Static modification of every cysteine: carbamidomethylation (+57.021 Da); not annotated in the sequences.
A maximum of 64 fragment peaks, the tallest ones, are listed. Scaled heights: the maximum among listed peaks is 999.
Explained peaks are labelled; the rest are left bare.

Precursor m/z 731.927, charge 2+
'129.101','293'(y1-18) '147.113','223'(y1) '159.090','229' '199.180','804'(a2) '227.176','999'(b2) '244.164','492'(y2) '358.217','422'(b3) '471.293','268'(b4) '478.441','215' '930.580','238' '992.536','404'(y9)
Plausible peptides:
#1 ILMLAAEHILNPK, 90%
Mods: none
Cleavages seen: 5 of 12
Source protein: DNA-directed RNA polymerase subunit beta' (rpoC, Q97NQ8)
Organism: Streptococcus pneumoniae
Observed mass: 1461.839 Da

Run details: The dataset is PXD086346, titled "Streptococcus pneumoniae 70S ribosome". Origin (species): Streptococcus pneumoniae TIGR4. The sample: strain: TIGR4; material: purified 70S ribosome; genotype: wild type; extract: in-gel trypsin digest, three gel slices. Digested with trypsin. Note that the instrument was Q Exactive HF.